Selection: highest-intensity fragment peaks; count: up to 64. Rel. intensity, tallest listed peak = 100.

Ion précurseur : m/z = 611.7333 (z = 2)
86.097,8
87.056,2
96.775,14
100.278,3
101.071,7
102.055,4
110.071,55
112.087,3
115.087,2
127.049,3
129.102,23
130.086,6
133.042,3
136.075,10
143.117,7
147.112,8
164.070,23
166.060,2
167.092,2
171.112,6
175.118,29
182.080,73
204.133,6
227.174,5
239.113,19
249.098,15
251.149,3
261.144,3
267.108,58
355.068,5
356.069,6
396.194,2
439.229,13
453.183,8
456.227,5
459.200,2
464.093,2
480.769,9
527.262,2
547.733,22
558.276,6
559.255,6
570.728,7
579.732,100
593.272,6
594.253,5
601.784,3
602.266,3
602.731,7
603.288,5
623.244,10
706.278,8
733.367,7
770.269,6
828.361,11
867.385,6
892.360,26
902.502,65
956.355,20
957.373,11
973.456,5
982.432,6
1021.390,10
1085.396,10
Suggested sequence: HEWM(+15.99)GEM(+15.99)DR, 99%
Chemical formula: C49H71N15O18S2; Error: -1.8 ppm; Intensity explained: 46%; Neutral mass: 1221.452 Da; Residues the ladder does not order: G5-D8
Fragment ions: 579.73 precursor-CH4SO^2; 267.11 b2; 110.07 imm H; 175.12 y1; 892.36 y7-CH4SO; 956.36 y7; 239.11 a2; 249.10 b2-H2O; 623.24 y5; 1085.40 y8; 453.18 b3; 706.28 y6-CH4SO; 602.73 precursor-H2O^2; 770.27 y6; 102.06 imm E; 112.09 imm R-NH3

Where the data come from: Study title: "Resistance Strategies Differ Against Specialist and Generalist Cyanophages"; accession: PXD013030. Experimental condition: organism: Synechococcus; treatment: cyanophage infection. The proteins underwent trypsin digestion. Spectra were acquired by HCD fragmentation; the instrument was Q Exactive.